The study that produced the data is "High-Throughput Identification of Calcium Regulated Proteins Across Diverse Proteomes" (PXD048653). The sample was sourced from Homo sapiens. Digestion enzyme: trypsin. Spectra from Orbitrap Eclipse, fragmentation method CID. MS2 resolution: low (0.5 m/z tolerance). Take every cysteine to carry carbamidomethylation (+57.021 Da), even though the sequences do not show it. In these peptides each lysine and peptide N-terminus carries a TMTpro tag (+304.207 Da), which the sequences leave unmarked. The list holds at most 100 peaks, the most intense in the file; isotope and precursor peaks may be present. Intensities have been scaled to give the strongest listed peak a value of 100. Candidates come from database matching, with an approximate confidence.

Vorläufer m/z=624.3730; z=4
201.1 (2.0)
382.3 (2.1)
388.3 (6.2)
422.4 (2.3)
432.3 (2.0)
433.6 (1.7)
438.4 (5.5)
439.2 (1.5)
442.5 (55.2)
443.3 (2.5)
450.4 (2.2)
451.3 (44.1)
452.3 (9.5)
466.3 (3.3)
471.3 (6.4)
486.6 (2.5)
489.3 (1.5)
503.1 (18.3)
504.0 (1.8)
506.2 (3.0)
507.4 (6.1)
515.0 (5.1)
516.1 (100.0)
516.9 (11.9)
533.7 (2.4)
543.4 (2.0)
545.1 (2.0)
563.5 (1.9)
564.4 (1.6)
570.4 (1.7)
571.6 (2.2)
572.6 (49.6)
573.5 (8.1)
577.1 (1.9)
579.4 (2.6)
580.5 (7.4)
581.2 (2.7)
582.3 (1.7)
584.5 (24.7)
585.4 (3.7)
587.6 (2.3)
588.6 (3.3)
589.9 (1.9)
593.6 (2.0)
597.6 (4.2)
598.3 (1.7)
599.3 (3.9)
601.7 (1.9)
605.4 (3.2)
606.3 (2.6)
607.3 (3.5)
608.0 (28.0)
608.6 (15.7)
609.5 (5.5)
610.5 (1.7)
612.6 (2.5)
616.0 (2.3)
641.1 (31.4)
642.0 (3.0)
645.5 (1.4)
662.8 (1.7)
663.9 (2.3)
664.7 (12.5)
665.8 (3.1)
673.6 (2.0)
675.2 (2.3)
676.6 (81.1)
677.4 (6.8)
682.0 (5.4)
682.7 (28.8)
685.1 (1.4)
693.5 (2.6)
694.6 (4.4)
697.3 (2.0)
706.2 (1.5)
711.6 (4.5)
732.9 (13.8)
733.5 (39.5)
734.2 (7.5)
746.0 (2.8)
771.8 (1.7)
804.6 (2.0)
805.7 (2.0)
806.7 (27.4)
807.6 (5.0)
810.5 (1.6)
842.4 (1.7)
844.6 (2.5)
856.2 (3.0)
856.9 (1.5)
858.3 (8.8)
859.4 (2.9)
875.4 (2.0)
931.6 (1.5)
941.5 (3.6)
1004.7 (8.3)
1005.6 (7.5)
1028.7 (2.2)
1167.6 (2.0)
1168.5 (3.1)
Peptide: QELEAEYLAIFKK
Probability correct: 99%
Modified residues: only the fixed ones
Molecular formula: C98[13C]21H191N19[15N]6O31
Precursor mass error: -1.4 ppm
Matched intensity: 61%
Cleavages seen: 7 of 12
Labelled peaks: 442.5 (y2^2), 451.3 (y1), 452.3 (y1 iso1), 503.1 (b6^2), 516.1 (y3^2), 572.6 (y4^2), 584.5 (b7^2), 608.0 (y5^2), 641.1 (b8^2), 664.7 (y6^2), 676.6 (b9^2), 732.9 (b10^2), 746.0 (y7^2), 806.7 (b11^2), 858.3 (b5-NH3), 859.4 (b5-NH3 iso1), 1004.7 (b6)